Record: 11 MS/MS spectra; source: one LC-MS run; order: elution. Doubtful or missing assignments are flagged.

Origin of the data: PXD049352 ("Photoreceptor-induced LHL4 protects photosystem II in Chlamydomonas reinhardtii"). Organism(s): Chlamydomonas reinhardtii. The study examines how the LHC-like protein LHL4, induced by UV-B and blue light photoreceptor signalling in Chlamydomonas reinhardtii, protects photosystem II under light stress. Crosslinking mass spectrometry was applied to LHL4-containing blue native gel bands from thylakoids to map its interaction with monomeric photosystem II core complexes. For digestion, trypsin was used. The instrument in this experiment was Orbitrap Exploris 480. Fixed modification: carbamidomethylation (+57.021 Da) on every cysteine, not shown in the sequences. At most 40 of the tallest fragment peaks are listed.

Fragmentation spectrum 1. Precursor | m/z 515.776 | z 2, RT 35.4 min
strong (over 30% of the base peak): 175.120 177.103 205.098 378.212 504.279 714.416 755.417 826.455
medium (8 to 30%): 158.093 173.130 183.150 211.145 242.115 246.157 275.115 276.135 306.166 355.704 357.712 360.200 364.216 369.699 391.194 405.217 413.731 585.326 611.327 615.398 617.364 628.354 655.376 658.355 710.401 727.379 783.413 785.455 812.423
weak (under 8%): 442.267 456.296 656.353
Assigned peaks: 175.120: y1 +R | 246.157: y2 +A | 360.200: y3 +N | 755.417: y7 | 378.212: y7++ | 826.455: y8 +A | 413.731: y8++ | 205.098: b2 +GF | 276.135: b3 +A | 158.093: y1-NH3 | 369.699: y7-NH3++ | 405.217: y8-NH3++ | 177.103: a2
Possible identities:
#1 GFAE(-18.01)VGKNAR, probability 85%
Chemical formula: C45H71N15O13
Cleavages seen: 5 of 9
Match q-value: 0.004
Order taken from the database: G1-F2, E4-K7

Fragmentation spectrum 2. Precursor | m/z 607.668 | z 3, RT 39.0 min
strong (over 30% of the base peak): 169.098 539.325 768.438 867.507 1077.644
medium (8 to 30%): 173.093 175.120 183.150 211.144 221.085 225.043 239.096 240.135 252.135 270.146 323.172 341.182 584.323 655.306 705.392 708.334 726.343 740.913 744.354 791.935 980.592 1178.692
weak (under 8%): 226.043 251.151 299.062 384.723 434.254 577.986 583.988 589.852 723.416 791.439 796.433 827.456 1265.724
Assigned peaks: 175.120: y1 +R | 768.438: y6 | 384.723: y6++ | 867.507: y7 +V | 434.254: y7++ | 980.592: y8 +I | 1077.644: y9 +P | 539.325: y9++ | 1178.692: y10 +T | 589.852: y10++ | 1265.724: y11 +S | 705.392: y13++ +GS | 740.913: y14++ +A | 791.439: y15++ +T | 583.988: y17+++ +PA | 169.098: b2 +AP | 240.135: b3 +A | 341.182: b4 +T | 744.354: b9 | 323.172: b4-H2O | 726.343: b9-H2O | 173.093: internal AT | 183.150: internal PI-CO | 211.144: internal PI | 252.135: internal PAT-H2O | 270.146: internal PAT | 584.323: y17+++ M+1 | 791.935: y15++ M+1
Possible identities:
#1 APATAGSSTPIVKPKE(-18.01)ER, probability 30%
#2 APATAGSSTPIVKPKEE(-18.01)R, probability 30%

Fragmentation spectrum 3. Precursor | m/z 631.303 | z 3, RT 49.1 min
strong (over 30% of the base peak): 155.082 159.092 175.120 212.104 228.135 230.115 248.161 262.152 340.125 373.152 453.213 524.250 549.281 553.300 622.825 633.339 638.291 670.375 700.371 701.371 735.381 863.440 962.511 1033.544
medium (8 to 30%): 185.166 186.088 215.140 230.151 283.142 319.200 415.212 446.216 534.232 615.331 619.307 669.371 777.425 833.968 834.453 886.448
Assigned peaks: 248.161: y2 +TK | 319.200: y3 +A | 553.300: y5 +AY | 700.371: y6 +F | 340.125: b3 +SDH | 453.213: b4 +L | 524.250: b5 +A | 638.291: b6 +N | 230.151: y2-H2O | 283.142: internal ANP
Possible identities:
#1 SDHLANPGTNNAFAYATK, probability 90%
Chemical formula: C82H122N24O28
Cleavages seen: 8 of 17
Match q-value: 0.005
Order taken from the database: S1-H3, P7-A12, A14-Y15, T17-K18

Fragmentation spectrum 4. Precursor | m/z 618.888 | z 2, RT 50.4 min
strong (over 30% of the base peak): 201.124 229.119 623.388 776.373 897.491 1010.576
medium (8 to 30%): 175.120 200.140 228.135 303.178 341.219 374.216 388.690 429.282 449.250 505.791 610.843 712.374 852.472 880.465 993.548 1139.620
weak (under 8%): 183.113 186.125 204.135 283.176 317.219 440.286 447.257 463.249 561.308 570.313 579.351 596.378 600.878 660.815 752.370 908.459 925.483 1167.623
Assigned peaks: 429.282: y4 | 228.135: b2 +NI | 341.219: b3 +L | 440.286: b4 +V | 596.378: b6 +VG | 579.351: b6-NH3 | 200.140: a2
Possible identities:
#1 NILVVGP(+15.99)VPGKK, probability 35%
#2 NILVVGPVP(+15.99)GKK, probability 5%

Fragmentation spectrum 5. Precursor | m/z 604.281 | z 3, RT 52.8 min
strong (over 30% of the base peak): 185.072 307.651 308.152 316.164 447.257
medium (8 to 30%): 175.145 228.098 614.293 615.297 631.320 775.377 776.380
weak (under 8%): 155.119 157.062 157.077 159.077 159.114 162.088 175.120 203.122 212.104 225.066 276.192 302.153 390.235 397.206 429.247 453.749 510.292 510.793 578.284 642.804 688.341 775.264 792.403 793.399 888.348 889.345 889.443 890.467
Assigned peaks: no ion series assigned
Possible identities: no reliable match

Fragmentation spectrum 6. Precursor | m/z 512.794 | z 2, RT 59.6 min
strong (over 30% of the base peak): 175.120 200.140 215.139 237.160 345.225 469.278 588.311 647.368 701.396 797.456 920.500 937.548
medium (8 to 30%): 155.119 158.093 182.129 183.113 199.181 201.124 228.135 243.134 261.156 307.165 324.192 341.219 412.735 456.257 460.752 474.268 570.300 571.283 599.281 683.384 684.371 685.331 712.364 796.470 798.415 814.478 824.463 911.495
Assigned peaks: 175.120: y1 +R | 345.225: y3 +GI | 474.268: y4 +E | 588.311: y5 +N | 701.396: y6 +L | 814.478: y7 +L | 324.192: b3 +N(-17.03)IL | 158.093: y1-NH3 | 456.257: y4-H2O | 570.300: y5-H2O | 571.283: y5-NH3 | 683.384: y6-H2O | 684.371: y6-NH3 | 796.470: y7-H2O | 797.456: y7-NH3 | 307.165: b3-NH3 | 183.113: a2 | 200.140: internal LN-CO | 228.135: internal LN | 341.219: internal LLN
Possible identities:
#1 N(-17.03)ILLNEGIR, probability 45%

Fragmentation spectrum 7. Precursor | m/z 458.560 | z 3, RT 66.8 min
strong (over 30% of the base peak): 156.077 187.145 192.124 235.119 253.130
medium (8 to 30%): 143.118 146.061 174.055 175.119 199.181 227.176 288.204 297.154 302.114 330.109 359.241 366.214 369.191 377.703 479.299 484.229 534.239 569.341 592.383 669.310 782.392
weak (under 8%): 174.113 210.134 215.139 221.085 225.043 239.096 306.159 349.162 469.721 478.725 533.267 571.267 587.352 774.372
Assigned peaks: 175.119: y1 +R | 288.204: y2 +L | 359.241: y3 +A | 306.159: y5++ +E(+23.96)V | 774.372: y6 +Y | 215.139: b2 +TI | 297.154: y5-H2O++ | 478.725: y8-NH3++ | 571.267: y10-H2O++ | 187.145: a2
Possible identities:
#1 TIADQAYEVALR with an aluminium ion in place of three protons (+23.958 Da); the site is not settled, probability 90%

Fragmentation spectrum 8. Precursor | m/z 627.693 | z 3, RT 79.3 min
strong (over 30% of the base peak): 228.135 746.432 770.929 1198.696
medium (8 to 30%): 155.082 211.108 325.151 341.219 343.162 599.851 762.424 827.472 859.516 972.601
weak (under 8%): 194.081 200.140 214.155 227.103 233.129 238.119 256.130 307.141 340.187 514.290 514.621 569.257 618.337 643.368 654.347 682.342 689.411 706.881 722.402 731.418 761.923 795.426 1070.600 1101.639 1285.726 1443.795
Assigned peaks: no ion series assigned
Possible identities: no peptide assigned

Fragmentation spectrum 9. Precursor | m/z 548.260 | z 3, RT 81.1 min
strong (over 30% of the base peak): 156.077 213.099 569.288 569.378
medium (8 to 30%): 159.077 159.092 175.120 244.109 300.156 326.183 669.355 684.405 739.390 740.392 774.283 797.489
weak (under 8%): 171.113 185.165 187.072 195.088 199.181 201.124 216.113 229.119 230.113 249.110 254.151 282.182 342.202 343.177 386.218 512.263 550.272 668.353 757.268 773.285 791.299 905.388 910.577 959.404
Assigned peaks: 156.077: y1 +H | 213.099: y2 +G | 326.183: y3 +L | 512.263: y4 +W | 569.288: y5 +G | 668.353: y6 +V | 739.390: y7 +A | 159.077: b2 +TG | 230.113: b3 +A | 791.299: b9 | 195.088: y2-H2O | 773.285: b9-H2O | 171.113: internal GI | 216.113: internal GW-CO | 244.109: internal GW | 343.177: internal VGW | 159.092: immonium W
Possible identities:
#1 TGAMNSGDGIAVGWLGH, probability 99%
Chemical formula: C70H107N21O23S
Cleavages seen: 10 of 16
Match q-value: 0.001
Order taken from the database: T1-G2, M4-G9

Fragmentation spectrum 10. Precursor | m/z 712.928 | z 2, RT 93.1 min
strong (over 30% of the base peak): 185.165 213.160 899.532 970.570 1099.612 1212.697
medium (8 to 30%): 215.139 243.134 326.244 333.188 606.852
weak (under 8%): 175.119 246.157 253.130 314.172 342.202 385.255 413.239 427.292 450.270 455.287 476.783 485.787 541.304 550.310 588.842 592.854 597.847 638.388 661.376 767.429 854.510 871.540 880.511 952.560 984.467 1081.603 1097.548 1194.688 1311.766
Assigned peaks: 175.119: y1 +R | 246.157: y2 +A | 333.188: y3 +S | 899.532: y8 | 450.270: y8++ | 970.570: y9 +A | 485.787: y9++ | 1099.612: y10 +E | 550.310: y10++ | 1212.697: y11 +L | 606.852: y11++ | 1311.766: y12 +V | 213.160: b2 +LV | 326.244: b3 +L | 455.287: b4 +E | 952.560: y9-H2O | 476.783: y9-H2O++ | 1081.603: y10-H2O | 541.304: y10-H2O++ | 1194.688: y11-H2O | 597.847: y11-H2O++ | 185.165: a2 | 427.292: a4 | 215.139: internal TI | 243.134: internal LE | 314.172: internal LEA | 342.202: internal VLE | 413.239: internal VLEA
Possible identities:
#1 LVLEAE(-18.01)TILKSAR, probability 65%
#2 LVLEAET(-18.01)ILKSAR, probability 20%

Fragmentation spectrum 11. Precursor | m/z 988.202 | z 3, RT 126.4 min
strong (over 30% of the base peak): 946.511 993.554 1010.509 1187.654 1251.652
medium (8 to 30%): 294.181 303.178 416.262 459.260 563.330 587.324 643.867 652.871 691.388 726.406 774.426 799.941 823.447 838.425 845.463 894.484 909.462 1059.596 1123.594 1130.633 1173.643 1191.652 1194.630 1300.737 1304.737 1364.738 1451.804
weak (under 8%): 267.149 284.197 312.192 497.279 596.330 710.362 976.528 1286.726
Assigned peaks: 303.178: y2 +QR | 416.262: y3 +I | 563.330: y4 +F | 691.388: y5 +Q | 838.425: y6 +M(+15.99) | 909.462: y7 +A | 1010.509: y8 +T | 1123.594: y9 +I | 1194.630: y10 +A | 1251.652: y11 +G | 1364.738: y12 +L | 710.362: b6 | 823.447: b7 +I | 894.484: b8 +A | 993.554: b9 +V | 497.279: b9++ | 1191.652: b11 +PT | 596.330: b11++ | 1304.737: b12 +I | 652.871: b12++ | 1451.804: b13 +F | 726.406: b13++ | 799.941: b14++ +F | 774.426: y6-CH4SO | 845.463: y7-CH4SO | 946.511: y8-CH4SO | 1059.596: y9-CH4SO | 1130.633: y10-CH4SO | 1187.654: y11-CH4SO | 1300.737: y12-CH4SO | 976.528: y17-H2O++ | 1173.643: b11-H2O | 587.324: b11-H2O++ | 1286.726: b12-H2O | 643.867: b12-H2O++ | 284.197: internal IAV | 294.181: internal PTI-H2O | 312.192: internal PTI | 459.260: internal PTIF
Possible identities:
#1 W(+31.99)LAIHGIAVPTIFFLGAITAM(+15.99)QFIQR, probability 85%
Chemical formula: C141H216N34O34S
Cleavages seen: 18 of 25
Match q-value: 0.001
Order taken from the database: W1-G6, P10-T11, Q25-R26